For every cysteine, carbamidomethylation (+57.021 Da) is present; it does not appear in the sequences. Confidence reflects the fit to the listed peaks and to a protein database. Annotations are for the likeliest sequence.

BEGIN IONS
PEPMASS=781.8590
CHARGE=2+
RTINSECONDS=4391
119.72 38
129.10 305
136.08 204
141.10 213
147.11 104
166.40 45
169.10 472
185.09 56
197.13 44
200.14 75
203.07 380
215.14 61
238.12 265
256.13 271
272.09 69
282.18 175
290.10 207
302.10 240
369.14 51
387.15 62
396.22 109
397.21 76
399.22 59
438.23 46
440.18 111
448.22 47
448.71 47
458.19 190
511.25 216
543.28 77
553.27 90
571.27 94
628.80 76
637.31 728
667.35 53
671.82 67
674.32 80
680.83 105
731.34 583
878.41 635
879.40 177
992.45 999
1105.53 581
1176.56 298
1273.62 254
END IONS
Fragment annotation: 129.10 [y1-18], 136.08 [Imm-Y], 141.10 [internal-PA-28], 147.11 [y1], 169.10 [internal-PA], 185.09 [internal-SP], 203.07 [b2], 238.12 [internal-SPA-18], 256.13 [internal-SPA], 272.09 [b3-18], 282.18 [internal-PAL], 290.10 [b3], 369.14 [b4-18], 387.15 [b4], 396.22 [internal-PALN], 397.21 [y3], 440.18 [b5-18], 458.19 [b5], 511.25 [y4], 553.27 [y9^2], 571.27 [b6], 628.80 [y11-17^2], 637.31 [y11^2], 671.82 [y12-18^2], 674.32 [y5], 680.83 [y12^2], 731.34 [y6], 878.41 [y7], 992.45 [y8], 1105.53 [y9], 1176.56 [y10], 1273.62 [y11]
Top hit: SDSPALNFGYNSYK, confident
Molecular formula: C70H99N17O24
Explained intensity: 89%
Backbone bonds with an ion: 11 of 13
Protein's organism: Liquorilactobacillus hordei

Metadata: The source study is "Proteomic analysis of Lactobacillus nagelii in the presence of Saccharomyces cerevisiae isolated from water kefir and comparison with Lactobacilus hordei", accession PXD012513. Experimental condition: organism: Liquorilactobacillus hordei; strain: TMW 1.1822; material: whole culture cells; treatment: none (single culture); time: 10 hour; medium: water kefir medium. Digestion: trypsin. Acquisition: HCD on Q Exactive HF.